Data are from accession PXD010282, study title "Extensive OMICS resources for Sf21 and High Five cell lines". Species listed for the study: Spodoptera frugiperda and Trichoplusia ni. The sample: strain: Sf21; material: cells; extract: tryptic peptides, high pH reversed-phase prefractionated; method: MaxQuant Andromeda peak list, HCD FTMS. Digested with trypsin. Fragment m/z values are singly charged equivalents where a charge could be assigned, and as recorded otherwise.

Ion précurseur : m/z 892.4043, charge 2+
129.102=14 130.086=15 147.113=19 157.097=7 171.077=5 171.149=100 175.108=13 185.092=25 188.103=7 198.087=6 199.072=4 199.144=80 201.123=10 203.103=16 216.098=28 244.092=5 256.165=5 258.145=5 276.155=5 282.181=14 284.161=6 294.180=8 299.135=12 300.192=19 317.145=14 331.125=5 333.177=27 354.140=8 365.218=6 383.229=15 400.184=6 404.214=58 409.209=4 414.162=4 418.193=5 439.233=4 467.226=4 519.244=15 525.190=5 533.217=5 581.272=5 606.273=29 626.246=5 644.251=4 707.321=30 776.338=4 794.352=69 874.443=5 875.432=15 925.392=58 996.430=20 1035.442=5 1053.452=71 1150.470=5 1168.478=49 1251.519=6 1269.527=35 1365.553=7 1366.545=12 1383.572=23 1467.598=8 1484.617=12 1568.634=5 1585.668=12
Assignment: VVTTNTDGAMSTSDAGEK
Estimated confidence: 0.99
Theoretical neutral mass: 1782.7942 Da; Error: -0.1 ppm; Matched intensity: 90%; Bond coverage: 16 of 17; From protein: Probable basic-leucine zipper transcription factor P (LOC118264118, A0A2H1VBW1); Location: 2-19; Stretches of unproven order: none
Peaks accounted for:
129.102=14[y1-H2O] 130.086=15[y1-NH3] 147.113=19[y1] 157.097=7[none] 171.077=5[none] 171.149=100[a2] 175.108=13[TT-CO internal] 185.092=25[TT-H2O internal] 188.103=7[TN-CO internal] 198.087=6[TN-H2O internal] 199.072=4[none] 199.144=80[b2] 201.123=10[VT internal] 203.103=16[TT internal] 216.098=28[TN internal] 244.092=5[DGA internal] 256.165=5[none] 258.145=5[y2-H2O] 276.155=5[y2] 282.181=14[b3-H2O] 284.161=6[none] 294.180=8[none] 299.135=12[TTN-H2O internal] 300.192=19[b3] 317.145=14[TTN internal] 331.125=5[NTD internal] 333.177=27[y3] 354.140=8[none] 365.218=6[none] 383.229=15[b4-H2O] 400.184=6[none] 404.214=58[y4] 409.209=4[none] 414.162=4[none] 418.193=5[TTNT internal] 439.233=4[none] 467.226=4[none] 519.244=15[y5] 525.190=5[none] 533.217=5[none] 581.272=5[none] 606.273=29[y6] 626.246=5[none] 644.251=4[none] 707.321=30[y7] 776.338=4[y8-H2O] 794.352=69[y8] 874.443=5[none] 875.432=15[none] 925.392=58[y9] 996.430=20[y10] 1035.442=5[y11-H2O] 1053.452=71[y11] 1150.470=5[y12-H2O] 1168.478=49[y12] 1251.519=6[y13-H2O] 1269.527=35[y13] 1365.553=7[y14-H2O] 1366.545=12[y14-NH3] 1383.572=23[y14] 1467.598=8[y15-NH3] 1484.617=12[y15] 1568.634=5[y16-NH3] 1585.668=12[y16]